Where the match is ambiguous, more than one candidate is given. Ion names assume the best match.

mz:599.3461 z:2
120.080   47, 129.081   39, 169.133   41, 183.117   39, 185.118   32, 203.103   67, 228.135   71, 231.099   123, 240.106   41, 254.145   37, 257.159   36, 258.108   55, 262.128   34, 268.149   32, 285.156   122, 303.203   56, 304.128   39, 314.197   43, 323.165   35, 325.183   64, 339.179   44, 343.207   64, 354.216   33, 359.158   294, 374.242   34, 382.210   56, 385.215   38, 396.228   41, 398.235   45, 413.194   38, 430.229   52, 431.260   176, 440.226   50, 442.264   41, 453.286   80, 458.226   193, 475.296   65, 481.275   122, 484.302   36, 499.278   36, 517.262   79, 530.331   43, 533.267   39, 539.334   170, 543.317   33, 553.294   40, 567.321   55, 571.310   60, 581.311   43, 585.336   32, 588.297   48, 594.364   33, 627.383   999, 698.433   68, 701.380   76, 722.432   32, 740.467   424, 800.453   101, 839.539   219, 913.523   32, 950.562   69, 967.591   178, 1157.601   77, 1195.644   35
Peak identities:
a3 257.159
b3 285.156
b4 398.235
y5 517.262
y6 588.297
y7 701.380
y8 800.453
y9 913.523
Best candidate: VNALVIAPADSK
Chance of being right: 45%
Not ruled out: VNAIVIAPADSK (confidence 45%)
These differ only by I and L, which have the same mass.

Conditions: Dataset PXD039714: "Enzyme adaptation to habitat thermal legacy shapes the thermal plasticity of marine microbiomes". Conditions of this sample: organism: marine sediment microbial community; material: marine sediment proteome. The digesting enzyme was trypsin. Instrument for these spectra: TripleTOF 5600.